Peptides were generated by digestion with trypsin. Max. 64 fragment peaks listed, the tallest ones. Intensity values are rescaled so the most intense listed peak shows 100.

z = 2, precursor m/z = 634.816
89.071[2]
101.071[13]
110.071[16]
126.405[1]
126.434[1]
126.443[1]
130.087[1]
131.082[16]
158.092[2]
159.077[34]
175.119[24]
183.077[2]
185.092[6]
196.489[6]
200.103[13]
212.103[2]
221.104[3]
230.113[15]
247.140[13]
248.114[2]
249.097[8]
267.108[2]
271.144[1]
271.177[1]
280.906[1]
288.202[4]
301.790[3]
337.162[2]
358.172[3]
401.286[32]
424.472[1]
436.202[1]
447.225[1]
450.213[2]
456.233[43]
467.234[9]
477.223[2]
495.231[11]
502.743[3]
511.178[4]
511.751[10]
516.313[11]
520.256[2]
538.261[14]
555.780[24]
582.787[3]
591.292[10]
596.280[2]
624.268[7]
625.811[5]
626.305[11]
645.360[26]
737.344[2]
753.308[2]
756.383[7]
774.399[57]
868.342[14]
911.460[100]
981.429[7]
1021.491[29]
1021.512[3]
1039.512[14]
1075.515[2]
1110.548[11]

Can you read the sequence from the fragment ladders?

The precursor appears at m/z 634.816 with charge 2+; its neutral mass is 1267.617 Da.

y ions: C-terminus first, starting mass water plus a proton (19.018):
y1 175.119: +156.101 = R
y2 288.202: +113.083 = L/I
y3 401.286: +113.084 = L/I
y4 516.313: +115.027 = D
y5 645.360: +129.047 = E
y6 774.399: +129.039 = E
y7 911.460: +137.061 = H
y8 1039.512: +128.052 = Q
y9 1110.548: +71.036 = A
Whole peptide (MH+) minus the last y ion: 158.08 = tentatively A + S, or G + T, order unknown

b series, reading in from the N-terminus, initial value a proton (1.007):
b2 159.077: +158.070 = tentatively A + S, or G + T, order unknown
b3 230.113: +71.036 = A
b4 358.172: +128.059 = Q
b5 495.231: +137.059 = H
b6 624.268: +129.037 = E
b7 753.308: +129.040 = E
b8 868.342: +115.034 = D
b9 981.429: +113.087 = L/I
From the last b ion up to MH+ less water: 269.19 = tentatively L/I + R, order unknown

That gives [158.070 Da]AQHEEDLLR; these steps do not settle the rest. L is written for L/I.

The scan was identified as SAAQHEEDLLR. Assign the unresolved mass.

158.070: SA, 158.069 by calculation
The whole peptide comes to 1267.616 Da, against 1267.617 measured.

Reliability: high
Fragment matches: y1 = 175.12 | y2 = 288.20 | y3 = 401.29 | y4 = 516.31 | y5 = 645.36 | y6 = 774.40 | y7 = 911.46 | y7 2+ = 456.23 | y8 = 1039.51 | y8 2+ = 520.26 | y9 = 1110.55 | y9 2+ = 555.78 | y10 2+ = 591.29 | b2 = 159.08 | b3 = 230.11 | b4 = 358.17 | b5 = 495.23 | b6 = 624.27 | b7 = 753.31 | b8 = 868.34 | b9 = 981.43 | y1-NH3 = 158.09 | y2-NH3 = 271.18 | y6-H2O = 756.38 | y7-H2O 2+ = 447.23 | y8-H2O = 1021.51 | y8-NH3 2+ = 511.75 | y10-NH3 2+ = 582.79 | b3-H2O = 212.10 | b5-H2O = 477.22 | a2 = 131.08 | a5 = 467.23 | a6 = 596.28 | precursor-H2O 2+ = 625.81 | precursor-NH3 2+ = 626.31 | int AQ = 200.10 | int HE-H2O = 249.10 | int HE = 267.11 | int AQH = 337.16 | int HEED = 511.18 | imm. Q = 101.07 | imm. H = 110.07